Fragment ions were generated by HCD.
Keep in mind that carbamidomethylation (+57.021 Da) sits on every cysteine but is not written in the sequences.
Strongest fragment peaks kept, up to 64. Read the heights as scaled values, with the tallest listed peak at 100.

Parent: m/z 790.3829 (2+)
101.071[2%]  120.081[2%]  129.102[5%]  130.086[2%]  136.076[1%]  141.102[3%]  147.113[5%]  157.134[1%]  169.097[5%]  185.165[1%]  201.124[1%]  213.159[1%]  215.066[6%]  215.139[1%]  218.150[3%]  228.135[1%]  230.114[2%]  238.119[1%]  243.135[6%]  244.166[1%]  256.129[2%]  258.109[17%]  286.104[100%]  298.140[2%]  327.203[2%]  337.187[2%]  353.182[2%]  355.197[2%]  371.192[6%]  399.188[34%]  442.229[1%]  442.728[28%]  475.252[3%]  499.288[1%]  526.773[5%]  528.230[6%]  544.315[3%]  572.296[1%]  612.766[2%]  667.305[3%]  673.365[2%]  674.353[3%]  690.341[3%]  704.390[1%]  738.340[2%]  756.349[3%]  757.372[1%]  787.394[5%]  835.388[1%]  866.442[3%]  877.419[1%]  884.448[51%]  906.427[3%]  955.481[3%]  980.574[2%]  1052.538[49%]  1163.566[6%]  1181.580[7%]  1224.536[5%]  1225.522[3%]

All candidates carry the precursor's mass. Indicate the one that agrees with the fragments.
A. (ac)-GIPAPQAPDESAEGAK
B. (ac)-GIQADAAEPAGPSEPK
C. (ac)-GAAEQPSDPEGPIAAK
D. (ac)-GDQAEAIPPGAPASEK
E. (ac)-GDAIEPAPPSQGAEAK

(ac)-GDAIEPAPPSQGAEAK, candidate E. For the b and y ions, the match counts are 3 for A, 2 for B, 2 for C, 2 for D and 15 for E.

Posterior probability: 99%
Explained peaks: 101.07 immonium Q | 129.10 y1-H2O | 130.09 y1-NH3 | 141.10 internal PA-CO | 147.11 y1 | 169.10 internal PA | 201.12 y2-NH3 | 215.07 b2 | 215.14 internal IE-CO | 218.15 y2 | 243.14 internal IE | 258.11 a3 | 286.10 b3 | 298.14 internal EPA | 353.18 internal APPS | 371.19 a4 | 399.19 b4 | 442.73 y9(2+) | 475.25 y5 | 526.77 y11(2+) | 528.23 b5 | 674.35 y14-H2O(2+) | 690.34 y7 | 787.39 y8 | 866.44 y9-H2O | 884.45 y9 | 955.48 y10 | 1052.54 y11 | 1163.57 y12-H2O | 1181.58 y12